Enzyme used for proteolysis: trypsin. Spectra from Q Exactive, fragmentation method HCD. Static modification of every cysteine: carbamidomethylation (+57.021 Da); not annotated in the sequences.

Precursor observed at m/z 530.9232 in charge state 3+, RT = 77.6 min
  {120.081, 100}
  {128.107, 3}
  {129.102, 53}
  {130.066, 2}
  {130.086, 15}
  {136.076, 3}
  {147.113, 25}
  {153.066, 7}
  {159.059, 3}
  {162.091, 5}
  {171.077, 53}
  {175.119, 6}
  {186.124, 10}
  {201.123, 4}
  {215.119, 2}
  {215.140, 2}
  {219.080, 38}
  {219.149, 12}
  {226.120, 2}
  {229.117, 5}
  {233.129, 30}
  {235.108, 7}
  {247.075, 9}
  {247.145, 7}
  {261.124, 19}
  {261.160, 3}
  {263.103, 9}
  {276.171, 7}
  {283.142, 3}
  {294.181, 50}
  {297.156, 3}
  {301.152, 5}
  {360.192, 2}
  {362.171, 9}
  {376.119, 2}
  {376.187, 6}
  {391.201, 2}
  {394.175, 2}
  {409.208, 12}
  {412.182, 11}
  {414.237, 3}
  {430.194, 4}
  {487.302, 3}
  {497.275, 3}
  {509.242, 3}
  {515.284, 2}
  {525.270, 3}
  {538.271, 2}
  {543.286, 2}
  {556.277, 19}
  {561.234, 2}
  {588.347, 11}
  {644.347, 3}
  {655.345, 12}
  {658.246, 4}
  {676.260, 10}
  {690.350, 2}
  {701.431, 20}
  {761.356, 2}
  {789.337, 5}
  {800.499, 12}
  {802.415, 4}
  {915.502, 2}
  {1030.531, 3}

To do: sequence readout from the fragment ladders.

The precursor at m/z 530.9232, charge 3+, has a neutral mass of 1589.748 Da.

Beginning at water plus a proton (19.018), read the y ions from the C-terminus:
y1 147.113: +128.095 = K
y2 294.181: +147.068 = F
y3 409.208: +115.027 = D
y4 556.277: +147.069 = F
y5 655.345: +99.068 = V
y6 802.415: +147.070 = F
y7 915.502: +113.087 = L/I
y8 1030.531: +115.029 = D
The last y ion falls 560.22 short of MH+, which corresponds to a stretch that the mass alone does not identify

From the N-terminus, the b series, with one proton (1.007) as its origin:
b2 247.075: +246.068 = maybe D + M; order not shown
b3 376.119: +129.044 = E
b5 561.234: +185.115 = maybe G + K; order not shown
b6 676.260: +115.026 = D

Together the steps give [246.068]E[185.115]DLFVFDFK, with each open stretch written as its mass. L = Leu or Ile.

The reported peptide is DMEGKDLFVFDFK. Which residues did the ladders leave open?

The gap of 246.068 is DM, calculated 246.067.
The gap of 185.115 is GK, calculated 185.116.
Total: 1589.744 Da calculated, 1589.748 Da from the precursor.

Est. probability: 0.99
Fragment annotation: y1 147.113, y2 294.181, y3 409.208, y4 556.277, y5 655.345, y6 802.415, y7 915.502, y8 1030.531, b2 247.075, b3 376.119, b5 561.234, b6 676.260, y1-18 129.102, y1-17 130.086, y2-18 276.171, y3-18 391.201, y4-18 538.271, b6-18 658.246, b9-18^2 509.242, a2 219.080, int GK 186.124, int DL-28 201.123, int FV-28 219.149, int DL 229.117, int FD-28 235.108, int FV 247.145, int LF 261.160, int FD 263.103, int GKD 301.152, int VFD 362.171, int DLF 376.187, int GKDL 414.237, int EGKD 430.194, imm. F 120.081